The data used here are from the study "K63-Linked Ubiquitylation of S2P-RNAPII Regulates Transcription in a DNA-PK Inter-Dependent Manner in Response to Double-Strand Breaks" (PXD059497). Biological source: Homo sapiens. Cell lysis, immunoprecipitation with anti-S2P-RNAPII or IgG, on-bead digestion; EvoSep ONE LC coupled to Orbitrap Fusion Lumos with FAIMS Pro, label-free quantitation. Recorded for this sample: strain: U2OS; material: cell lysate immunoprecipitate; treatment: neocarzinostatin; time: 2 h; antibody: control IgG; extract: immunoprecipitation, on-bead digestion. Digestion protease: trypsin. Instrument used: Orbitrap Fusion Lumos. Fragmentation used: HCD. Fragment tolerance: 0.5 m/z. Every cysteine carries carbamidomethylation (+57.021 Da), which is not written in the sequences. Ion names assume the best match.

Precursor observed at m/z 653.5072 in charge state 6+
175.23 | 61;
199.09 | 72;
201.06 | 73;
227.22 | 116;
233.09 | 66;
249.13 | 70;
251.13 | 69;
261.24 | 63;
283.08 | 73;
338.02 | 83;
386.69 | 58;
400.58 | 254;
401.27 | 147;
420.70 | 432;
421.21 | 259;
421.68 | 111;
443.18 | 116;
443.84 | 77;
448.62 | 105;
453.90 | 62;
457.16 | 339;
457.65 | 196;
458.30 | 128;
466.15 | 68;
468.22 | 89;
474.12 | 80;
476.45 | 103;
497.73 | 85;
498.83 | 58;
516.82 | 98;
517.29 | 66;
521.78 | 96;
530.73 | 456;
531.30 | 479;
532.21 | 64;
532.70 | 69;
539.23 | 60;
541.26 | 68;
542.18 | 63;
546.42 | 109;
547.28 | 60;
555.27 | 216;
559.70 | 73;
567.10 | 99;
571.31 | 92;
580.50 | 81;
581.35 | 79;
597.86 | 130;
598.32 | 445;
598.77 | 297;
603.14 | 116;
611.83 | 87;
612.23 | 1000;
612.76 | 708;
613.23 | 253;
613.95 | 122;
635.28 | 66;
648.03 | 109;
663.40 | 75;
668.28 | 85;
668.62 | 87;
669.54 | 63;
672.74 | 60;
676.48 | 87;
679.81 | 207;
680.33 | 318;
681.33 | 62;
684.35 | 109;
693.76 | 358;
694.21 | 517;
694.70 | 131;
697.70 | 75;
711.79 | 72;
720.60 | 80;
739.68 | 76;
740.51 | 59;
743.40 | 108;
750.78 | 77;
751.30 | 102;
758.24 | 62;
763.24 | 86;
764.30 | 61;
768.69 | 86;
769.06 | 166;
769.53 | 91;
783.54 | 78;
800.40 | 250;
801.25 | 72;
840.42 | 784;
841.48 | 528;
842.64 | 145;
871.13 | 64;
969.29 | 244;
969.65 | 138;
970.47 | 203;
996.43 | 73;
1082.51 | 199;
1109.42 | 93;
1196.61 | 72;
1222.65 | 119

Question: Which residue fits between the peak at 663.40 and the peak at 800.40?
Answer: A residue mass of 137.06, that of histidine (H), matches the observed gap of 137.00.

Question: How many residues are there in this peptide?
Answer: 32 residues.

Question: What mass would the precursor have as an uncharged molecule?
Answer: A neutral mass of 3915.000 Da follows from (m/z − 1.00728) × 6.

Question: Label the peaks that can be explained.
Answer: 175.23 -> y1 +R, 338.02 -> y2 +Y, 466.15 -> y3 +K, 580.50 -> y4 +N, 743.40 -> y5 +Y, 840.42 -> y6 +P, 420.70 -> y6++, 969.29 -> y7 +E, 1082.51 -> y8 +L, 598.32 -> y9++ +L, 1109.42 -> y19++, 663.40 -> b5, 800.40 -> b6 +H, 400.58 -> b6++, 457.16 -> b7++ +I, 530.73 -> b8++ +F, 612.23 -> b9++ +Y, 694.21 -> b10++ +Y, 1196.61 -> b20++, 801.25 -> b6 isotope, 841.48 -> y6 isotope

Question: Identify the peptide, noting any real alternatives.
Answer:
1. EERTFHIFYYLLSGAGEHLKTDLLLEPYNKYR (confident)

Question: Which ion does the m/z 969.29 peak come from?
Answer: Peak m/z 969.29 -> y7: the last 7 residues (EPYNKYR), charge 1+.

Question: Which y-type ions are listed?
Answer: y1, y2, y3, y4, y5, y6, y7, y8, y9 and y19.